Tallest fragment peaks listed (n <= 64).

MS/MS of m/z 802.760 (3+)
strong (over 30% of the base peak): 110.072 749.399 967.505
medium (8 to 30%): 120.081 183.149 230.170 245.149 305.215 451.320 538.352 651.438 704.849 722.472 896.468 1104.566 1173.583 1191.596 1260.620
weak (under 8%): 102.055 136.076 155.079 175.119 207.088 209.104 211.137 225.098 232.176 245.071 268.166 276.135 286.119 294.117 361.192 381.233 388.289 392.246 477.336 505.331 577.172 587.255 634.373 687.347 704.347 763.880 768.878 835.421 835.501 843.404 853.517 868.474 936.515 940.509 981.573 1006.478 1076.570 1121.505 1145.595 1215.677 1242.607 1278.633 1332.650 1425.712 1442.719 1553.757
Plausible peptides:
1) [TMTpro]-SIEDFAHSSFQMALSK[TMTpro] (prob. 99%)
Calculated monoisotopic mass: 2405.2546 Da
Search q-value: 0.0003
Protein match: Isocitrate dehydrogenase [NADP] cytoplasmic (IDH1, O75874)
Location: 188-203
Species: Homo sapiens
Precursor neutral mass: 2405.258 Da
Fragment assignments: 102.06 = imm E, 110.07 = imm H, 120.08 = imm F, 207.09 = internal HS-H2O, 209.10 = internal AH, 225.10 = internal HS, 276.14 = internal FQ, 305.22 = whole tag, 392.25 = b1, 451.32 = y1, 477.34 = a2, 505.33 = b2, 538.35 = y2, 634.37 = b3, 651.44 = y3, 704.35 = b10-H2O++, 722.47 = y4, 749.40 = b4, 835.50 = y5-H2O, 853.52 = y5, 868.47 = a5, 896.47 = b5, 967.51 = b6, 981.57 = y6, 1076.57 = a7, 1104.57 = b7, 1173.58 = b8-H2O, 1191.60 = b8, 1215.68 = y8, 1260.62 = b9-H2O, 1278.63 = b9, 1553.76 = b11

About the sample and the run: The sample is from Homo sapiens. Experimental condition: strain: HepaRG. The peptides come from proteins digested with trypsin.